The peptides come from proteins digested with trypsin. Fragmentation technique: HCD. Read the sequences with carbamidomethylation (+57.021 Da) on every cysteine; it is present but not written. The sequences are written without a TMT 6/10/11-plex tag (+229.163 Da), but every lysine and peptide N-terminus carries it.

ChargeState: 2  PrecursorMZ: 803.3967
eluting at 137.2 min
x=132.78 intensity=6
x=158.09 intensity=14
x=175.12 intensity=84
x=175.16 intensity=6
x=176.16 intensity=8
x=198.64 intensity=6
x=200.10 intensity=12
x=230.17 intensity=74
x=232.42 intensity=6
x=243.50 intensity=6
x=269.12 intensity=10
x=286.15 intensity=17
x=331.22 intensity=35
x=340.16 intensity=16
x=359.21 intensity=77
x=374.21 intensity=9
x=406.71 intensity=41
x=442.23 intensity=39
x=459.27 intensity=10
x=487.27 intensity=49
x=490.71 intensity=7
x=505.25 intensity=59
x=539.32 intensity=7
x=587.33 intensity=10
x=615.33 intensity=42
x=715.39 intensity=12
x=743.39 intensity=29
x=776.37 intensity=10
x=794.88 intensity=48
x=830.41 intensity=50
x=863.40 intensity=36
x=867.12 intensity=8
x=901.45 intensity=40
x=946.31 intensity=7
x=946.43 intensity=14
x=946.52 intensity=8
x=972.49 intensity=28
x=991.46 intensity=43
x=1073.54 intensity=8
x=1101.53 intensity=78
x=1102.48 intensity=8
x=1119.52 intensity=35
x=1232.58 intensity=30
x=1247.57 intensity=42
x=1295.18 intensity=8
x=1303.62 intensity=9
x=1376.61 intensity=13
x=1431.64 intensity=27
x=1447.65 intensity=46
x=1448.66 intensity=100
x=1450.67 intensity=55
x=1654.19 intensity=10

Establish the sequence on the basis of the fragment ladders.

The precursor's neutral mass is 1604.779 Da, given m/z 803.3967 and charge 2+.

The y series is read from the C-terminus and starts from water plus a proton (19.018):
y1 175.12: +156.10 = R
y3 374.21: +199.09 = a gap that may be A + Q (this step gives no order)
y4 505.25: +131.04 = M
y? 776.37: +271.12 = a gap that may be D + R (this step gives no order)
y? 863.40: +87.03 = S
y? 991.46: +128.06 = Q
y? 1119.52: +128.06 = Q
y? 1247.57: +128.05 = Q
Last y ion to whole peptide (MH+): 358.22 = E with the terminal +229.16

b series read N-terminus first; origin at a proton (1.007):
b1 359.21: +358.20 = E with the terminal +229.16
b2 487.27: +128.06 = Q
b3 615.33: +128.06 = Q
b4 743.39: +128.06 = Q
b5 830.41: +87.02 = S
b6 901.45: +71.04 = A
b7 972.49: +71.04 = A
b8 1101.53: +129.04 = E
b9 1232.58: +131.05 = M
b10 1303.62: +71.04 = A
Taking water and the last b ion from MH+ leaves 284.16 = a gap that may be Q + R (this step gives no order)

The complement of y 175.12 lies 128.05 from b 1303.62: Q

Match = EQQQSAAEMAQR, mass (calc.) = 1604.778 Da.

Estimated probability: 0.99
Peak annotations: y1-NH3+ (158.09) | y1+ (175.12) | internal AQ (200.10) | tag ion (230.17) | y2-NH3+ (286.15) | a1+ (331.22) | b1+ (359.21) | y3+ (374.21) | a2+ (459.27) | b2+ (487.27) | y4+ (505.25) | a3+ (587.33) | b3+ (615.33) | a4+ (715.39) | b4+ (743.39) | y7+ (776.37) | precursor-NH3++ (794.88) | b5+ (830.41) | y8+ (863.40) | b6+ (901.45) | b7+ (972.49) | y9+ (991.46) | a8+ (1073.54) | b8+ (1101.53) | y10-NH3+ (1102.48) | y10+ (1119.52) | b9+ (1232.58) | y11+ (1247.57) | b10+ (1303.62)